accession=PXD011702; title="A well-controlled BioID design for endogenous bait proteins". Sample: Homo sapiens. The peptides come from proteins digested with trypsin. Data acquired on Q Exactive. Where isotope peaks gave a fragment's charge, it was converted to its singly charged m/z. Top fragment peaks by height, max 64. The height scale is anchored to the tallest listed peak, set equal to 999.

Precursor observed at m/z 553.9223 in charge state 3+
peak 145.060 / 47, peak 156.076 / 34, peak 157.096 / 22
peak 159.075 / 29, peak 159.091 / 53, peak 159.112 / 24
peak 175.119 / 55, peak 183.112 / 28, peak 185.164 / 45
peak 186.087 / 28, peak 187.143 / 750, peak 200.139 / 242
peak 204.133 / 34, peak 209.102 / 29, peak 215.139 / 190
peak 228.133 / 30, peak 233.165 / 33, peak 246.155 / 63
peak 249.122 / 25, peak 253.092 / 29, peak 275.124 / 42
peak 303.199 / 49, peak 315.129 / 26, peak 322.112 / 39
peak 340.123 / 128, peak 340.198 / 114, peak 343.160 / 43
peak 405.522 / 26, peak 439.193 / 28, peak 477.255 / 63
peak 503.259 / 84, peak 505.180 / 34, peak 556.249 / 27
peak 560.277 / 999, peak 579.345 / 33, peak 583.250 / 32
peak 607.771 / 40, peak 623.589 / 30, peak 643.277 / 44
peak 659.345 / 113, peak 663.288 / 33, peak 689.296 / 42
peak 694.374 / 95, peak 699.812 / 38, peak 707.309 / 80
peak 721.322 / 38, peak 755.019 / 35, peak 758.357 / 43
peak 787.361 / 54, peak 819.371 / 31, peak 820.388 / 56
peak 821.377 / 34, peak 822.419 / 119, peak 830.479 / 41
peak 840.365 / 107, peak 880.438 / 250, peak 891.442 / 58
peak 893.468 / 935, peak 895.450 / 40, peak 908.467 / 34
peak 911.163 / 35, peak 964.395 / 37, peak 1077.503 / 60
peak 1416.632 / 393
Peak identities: 340.198 (y3 +HAL) | 477.255 (y4 +H) | 707.309 (y6 +DD) | 820.388 (y7 +L) | 891.442 (y8 +A) | 1077.503 (y9 +W) | 1416.632 (y12 +SDH) | 758.357 (y13++ +V) | 145.060 (b2 +SG) | 583.250 (b6) | 840.365 (b8 +WA) | 689.296 (y6-H2O) | 699.812 (y12-H2O++) | 159.091 (imm. W)
Candidate sequences:
  SGVSDHWALDDHHAL	99%
Mods: none
Calculated monoisotopic mass: 1658.7437 Da
Mass error: +0.8 ppm
Matched intensity: 18%
Backbone bonds with an ion: 8 of 14
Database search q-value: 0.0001
Protein match: Methylcrotonoyl-CoA carboxylase beta chain, mitochondrial (MCCC2, Q9HCC0)
Position in protein: 270-284
Organism: Homo sapiens
Measured neutral mass: 1658.745 Da
Termini: one end was not made by the enzyme
Order not fixed by the main ion series: S1-G2, S4-H6, H13-L15